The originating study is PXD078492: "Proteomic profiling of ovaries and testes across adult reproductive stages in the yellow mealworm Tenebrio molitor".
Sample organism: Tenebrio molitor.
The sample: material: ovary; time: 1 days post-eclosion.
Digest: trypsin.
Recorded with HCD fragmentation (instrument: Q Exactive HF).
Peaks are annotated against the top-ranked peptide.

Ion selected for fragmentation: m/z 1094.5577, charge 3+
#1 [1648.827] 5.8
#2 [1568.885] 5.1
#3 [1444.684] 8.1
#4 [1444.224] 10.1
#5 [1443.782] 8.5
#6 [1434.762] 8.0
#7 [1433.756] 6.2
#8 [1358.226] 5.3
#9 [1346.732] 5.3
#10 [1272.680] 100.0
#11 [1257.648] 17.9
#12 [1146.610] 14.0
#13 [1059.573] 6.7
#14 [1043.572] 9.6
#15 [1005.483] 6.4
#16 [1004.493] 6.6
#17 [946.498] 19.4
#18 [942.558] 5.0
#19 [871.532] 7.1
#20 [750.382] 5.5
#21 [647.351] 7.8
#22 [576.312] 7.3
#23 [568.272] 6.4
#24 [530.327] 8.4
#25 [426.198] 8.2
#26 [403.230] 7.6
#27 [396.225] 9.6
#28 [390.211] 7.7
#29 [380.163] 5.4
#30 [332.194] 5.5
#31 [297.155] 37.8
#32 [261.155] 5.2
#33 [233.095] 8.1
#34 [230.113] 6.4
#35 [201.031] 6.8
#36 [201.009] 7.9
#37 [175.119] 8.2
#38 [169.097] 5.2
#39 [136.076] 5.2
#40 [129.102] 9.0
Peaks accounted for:
  129.102 y1-H2O
  136.076 Imm-Y
  169.097 b2
  261.155 y2
  297.155 b3
  332.194 y3
  396.225 b4
  403.230 y4
  426.198 PNVD internal
  568.272 b6
  750.382 b8-H2O
  1257.648 y23^2
  1568.885 y15
Top candidate: PAQVGDSLPNVDLYEDSPTNKVNLAQLAANK (90%)
Modified residues: none
Error: -1.9 ppm
Cleavages seen: 9 of 30
Species: Tenebrio molitor
Neutral mass: 3280.651 Da